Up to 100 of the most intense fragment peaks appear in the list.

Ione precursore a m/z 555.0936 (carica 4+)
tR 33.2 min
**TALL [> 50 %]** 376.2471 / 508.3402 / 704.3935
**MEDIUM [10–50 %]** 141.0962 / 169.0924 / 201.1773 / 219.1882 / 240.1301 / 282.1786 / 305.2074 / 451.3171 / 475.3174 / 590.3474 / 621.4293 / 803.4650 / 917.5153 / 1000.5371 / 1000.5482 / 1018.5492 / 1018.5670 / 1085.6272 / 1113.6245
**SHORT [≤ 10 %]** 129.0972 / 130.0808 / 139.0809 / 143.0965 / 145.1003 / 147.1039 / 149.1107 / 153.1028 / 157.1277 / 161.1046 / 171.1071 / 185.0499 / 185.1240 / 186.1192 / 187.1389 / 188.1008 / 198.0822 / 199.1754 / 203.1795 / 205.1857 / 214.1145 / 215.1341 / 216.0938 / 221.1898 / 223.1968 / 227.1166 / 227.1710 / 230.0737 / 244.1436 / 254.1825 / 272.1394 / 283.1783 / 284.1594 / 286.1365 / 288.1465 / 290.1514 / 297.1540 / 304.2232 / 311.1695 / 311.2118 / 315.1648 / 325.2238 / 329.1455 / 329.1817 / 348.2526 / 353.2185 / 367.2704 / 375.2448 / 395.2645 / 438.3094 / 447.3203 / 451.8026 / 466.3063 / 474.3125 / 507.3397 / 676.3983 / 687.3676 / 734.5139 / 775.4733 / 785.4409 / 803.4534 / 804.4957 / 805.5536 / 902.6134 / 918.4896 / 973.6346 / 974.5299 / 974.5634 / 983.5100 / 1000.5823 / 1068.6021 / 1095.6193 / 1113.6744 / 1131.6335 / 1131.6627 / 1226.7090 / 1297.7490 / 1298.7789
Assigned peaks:
y1+ +K[+304.2054] 451.3171
y2+ +G 508.3402
y3+ +I 621.4293
y3++ 311.2118
y4+ +L 734.5139
y5+ +A 805.5536
y6+ +P 902.6134
y6++ 451.8026
y7+ +A 973.6346
b1+ +[+304.2054]-A 376.2471
b2+ +V 475.3174
b3+ +N[+0.9840] 590.3474
b4+ +N 704.3935
b5+ +V 803.4534
b6+ +N 917.5153
b7+ +T 1018.5492
b8+ +I 1131.6335
b4-NH3+ 687.3676
b5-H2O+ 785.4409
b7-H2O+ 1000.5371
b8-H2O+ 1113.6245
b9-H2O+ 1226.7090
b10-H2O+ 1297.7490
a1+ 348.2526
a2+ 447.3203
a4+ 676.3983
int. VNT-H2O 297.1540
int. NTI-H2O 311.1695
int. VNT 315.1648
int. VN[+0.9840]N 329.1455
int. NTI 329.1817
int. IAPA 353.2185
int. IIAP 395.2645
Plausible peptides:
#1 [+304.2054]-AVN[+0.9840]NVNTIIAPALIGK[+304.2054] - fairly high
Monoisotopic mass: 2216.3354 Da
Precursor error: +4.5 ppm
Cleavages seen: 15 of 15

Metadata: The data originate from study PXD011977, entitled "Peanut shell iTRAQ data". Sample organism: Arachis hypogaea. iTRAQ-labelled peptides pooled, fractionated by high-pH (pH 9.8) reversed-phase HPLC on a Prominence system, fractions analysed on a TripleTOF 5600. The sample: run type: fraction series; material: shell; extract: high-pH reversed-phase peptide fraction; itraq channels: mixed treatment conditions. Digest: trypsin. The instrument in this experiment was TripleTOF 5600.